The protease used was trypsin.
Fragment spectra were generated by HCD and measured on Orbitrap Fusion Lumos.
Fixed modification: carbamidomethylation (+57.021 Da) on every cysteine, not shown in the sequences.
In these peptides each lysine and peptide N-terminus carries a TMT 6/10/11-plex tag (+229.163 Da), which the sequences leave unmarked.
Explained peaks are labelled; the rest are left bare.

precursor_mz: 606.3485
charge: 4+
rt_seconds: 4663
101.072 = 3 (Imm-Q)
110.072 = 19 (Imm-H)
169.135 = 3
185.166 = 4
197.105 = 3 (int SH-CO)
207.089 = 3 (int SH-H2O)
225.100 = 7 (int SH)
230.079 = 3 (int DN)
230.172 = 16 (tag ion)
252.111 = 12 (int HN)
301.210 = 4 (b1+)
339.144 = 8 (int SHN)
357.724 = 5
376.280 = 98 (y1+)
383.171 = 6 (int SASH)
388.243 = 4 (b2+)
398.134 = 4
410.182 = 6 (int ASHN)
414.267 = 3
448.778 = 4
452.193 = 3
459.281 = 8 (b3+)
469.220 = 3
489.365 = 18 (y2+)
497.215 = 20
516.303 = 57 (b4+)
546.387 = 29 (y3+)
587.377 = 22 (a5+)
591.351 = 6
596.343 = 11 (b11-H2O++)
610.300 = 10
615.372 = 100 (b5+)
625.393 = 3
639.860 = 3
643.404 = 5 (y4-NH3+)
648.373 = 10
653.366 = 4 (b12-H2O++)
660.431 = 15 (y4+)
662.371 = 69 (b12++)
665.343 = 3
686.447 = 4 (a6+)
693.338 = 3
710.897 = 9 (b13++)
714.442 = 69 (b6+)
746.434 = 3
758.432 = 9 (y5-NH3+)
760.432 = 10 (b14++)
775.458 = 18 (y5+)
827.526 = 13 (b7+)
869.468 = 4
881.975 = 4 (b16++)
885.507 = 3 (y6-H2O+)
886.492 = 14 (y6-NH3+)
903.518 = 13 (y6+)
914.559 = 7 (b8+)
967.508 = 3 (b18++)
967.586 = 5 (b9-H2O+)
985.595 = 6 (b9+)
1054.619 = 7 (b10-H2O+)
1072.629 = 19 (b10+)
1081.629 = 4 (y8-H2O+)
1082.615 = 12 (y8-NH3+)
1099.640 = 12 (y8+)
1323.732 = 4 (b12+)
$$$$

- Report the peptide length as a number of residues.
  The peptide has 20 residues.

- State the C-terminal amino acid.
  K, that is, lysine.

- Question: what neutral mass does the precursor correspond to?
  2421.365 Da, obtained as 4 × (m/z − 1.00728).

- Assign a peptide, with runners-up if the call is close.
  {"ASAGVVISASHNPVQDNGIK": "very high"}

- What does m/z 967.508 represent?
  At m/z 967.508 the ion is b18++, which denotes the first 18 residues (ASAGVVISASHNPVQDNG), charge 2+.

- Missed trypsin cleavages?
  The peptide contains none.

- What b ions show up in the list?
  b1, b2, b3, b4, b5, b6, b7, b8, b9, b10, b12, b13, b14, b16 and b18.